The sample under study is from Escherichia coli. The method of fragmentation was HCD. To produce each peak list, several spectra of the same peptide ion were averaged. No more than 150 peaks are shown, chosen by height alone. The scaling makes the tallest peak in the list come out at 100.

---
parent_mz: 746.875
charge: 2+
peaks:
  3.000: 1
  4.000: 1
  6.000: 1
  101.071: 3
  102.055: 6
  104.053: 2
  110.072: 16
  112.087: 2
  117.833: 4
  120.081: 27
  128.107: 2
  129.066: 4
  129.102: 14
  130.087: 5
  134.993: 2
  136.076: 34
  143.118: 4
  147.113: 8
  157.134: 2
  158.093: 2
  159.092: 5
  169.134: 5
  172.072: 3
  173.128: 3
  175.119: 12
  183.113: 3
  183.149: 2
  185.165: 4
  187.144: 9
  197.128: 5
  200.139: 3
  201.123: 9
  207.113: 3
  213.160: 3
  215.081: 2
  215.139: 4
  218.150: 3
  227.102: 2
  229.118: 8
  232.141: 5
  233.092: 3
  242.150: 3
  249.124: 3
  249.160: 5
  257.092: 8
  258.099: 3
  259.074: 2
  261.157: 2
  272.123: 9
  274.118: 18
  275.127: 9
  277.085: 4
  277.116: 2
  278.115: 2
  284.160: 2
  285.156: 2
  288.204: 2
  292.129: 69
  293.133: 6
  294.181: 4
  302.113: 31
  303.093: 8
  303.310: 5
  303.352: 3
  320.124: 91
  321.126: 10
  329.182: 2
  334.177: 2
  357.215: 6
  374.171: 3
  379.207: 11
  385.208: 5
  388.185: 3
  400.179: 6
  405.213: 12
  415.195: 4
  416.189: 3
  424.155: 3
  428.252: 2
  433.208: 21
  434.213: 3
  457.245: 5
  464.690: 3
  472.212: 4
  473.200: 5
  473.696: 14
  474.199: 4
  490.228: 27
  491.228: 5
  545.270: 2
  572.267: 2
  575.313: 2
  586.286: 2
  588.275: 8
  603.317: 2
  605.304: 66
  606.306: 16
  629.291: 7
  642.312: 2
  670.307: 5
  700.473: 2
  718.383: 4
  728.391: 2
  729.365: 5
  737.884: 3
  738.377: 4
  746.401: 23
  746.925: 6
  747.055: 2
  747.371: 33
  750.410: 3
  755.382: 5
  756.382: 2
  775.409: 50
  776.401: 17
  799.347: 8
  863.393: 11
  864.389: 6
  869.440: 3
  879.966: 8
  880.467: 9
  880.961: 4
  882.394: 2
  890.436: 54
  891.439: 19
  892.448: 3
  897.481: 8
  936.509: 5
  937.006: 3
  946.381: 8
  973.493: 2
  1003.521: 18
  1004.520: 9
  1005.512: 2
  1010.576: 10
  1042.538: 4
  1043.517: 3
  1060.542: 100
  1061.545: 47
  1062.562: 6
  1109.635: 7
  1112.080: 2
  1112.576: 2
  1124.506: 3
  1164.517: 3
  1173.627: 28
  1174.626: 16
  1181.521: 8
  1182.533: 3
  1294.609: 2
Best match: NY(ac)LGIDGIPEFGR (0.80); else NY(ac)LGIDGLPEFGR (0.20)
Peak labels, assuming the first: E immonium (102.055) | R-NH3 immonium (112.087) | F immonium (120.081) | Y immonium (136.076) | y1-NH3 (158.093) | y1 (175.119) | int(ID-CO) (201.123) | int(PE) (227.102) | int(ID) (229.118) | y2 (232.141) | int(EF-CO) (249.124) | int(EF) (277.116) | a2 (292.129) | a2 iso1 (293.133) | b2-H2O (302.113) | b2 (320.124) | b2 iso1 (321.126) | int(PEF) (374.171) | y3 (379.207) | a3 (405.213) | b3-H2O (415.195) | b3 (433.208) | b3 iso1 (434.213) | b4-NH3 (473.200) | b4 (490.228) | b4 iso1 (491.228) | a5 (575.313) | b5-NH3 (586.286) | y5-NH3 (588.275) | b5 (603.317) | y5 (605.304) | y5 iso1 (606.306) | y6 (718.383) | y7 (775.409) | y7 iso1 (776.401) | y8 (890.436) | y8 iso1 (891.439) | y8 iso2 (892.448) | y9 (1003.521) | y9 iso1 (1004.520) | y9 iso2 (1005.512) | y10-H2O (1042.538) | y10-NH3 (1043.517) | y10 (1060.542) | y10 iso1 (1061.545) | y10 iso2 (1062.562) | y11 (1173.627) | y11 iso1 (1174.626)